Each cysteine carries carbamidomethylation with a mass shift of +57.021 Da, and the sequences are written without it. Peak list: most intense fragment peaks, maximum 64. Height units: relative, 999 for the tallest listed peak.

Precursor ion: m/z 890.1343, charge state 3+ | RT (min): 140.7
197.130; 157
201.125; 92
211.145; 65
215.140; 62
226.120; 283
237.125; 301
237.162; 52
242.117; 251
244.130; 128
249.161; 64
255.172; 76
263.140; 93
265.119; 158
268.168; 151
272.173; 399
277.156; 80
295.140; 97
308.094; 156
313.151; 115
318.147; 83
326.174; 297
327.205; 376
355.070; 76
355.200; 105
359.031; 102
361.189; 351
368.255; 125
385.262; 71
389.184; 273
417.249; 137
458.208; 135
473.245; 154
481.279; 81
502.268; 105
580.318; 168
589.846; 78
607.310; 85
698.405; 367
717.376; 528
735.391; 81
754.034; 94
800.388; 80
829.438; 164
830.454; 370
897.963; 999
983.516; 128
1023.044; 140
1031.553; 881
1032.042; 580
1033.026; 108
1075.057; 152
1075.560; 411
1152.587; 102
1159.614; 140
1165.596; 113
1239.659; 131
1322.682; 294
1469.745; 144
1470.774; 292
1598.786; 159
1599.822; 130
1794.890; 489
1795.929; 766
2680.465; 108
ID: AATYLSPGIPVEFYESILHYLER (prob. 0.99)
Modified residues: none; Matched intensity: 47%; Bonds covered: 12 of 22; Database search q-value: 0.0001; Protein match: Abc transporter (8031120, B7PTG7); Residues: 9-31; Organism: Ixodes scapularis; Observed mass: 2667.381 Da; Order not fixed by the main ion series: A1-T3, Y4-L5, P7-I9, P10-V11, E15-I17, L21-R23
Labelled peaks: y14++ (897.96), y17++ (1031.55), y5 (717.38), y14 (1794.89), y6 (830.45), internal-PVE (326.17), y10 (1322.68), b3-H2O (226.12), b4-H2O (389.18), internal-SPG (242.12), y4 (580.32), y12 (1598.79), internal-PVEF (473.25), y18++ (1075.06), internal-PGI (268.17), y11 (1469.75), y9 (1159.61), y3 (417.25), b3 (244.13), internal-LSPG (355.20), b5-H2O (502.27), b6 (607.31)

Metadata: The study's record names Ixodes scapularis and Oryctolagus cuniculus. Sample conditions: extract: urea protein extract, trypsin digest. Proteins were cut into peptides with trypsin. Measured on Q Exactive HF.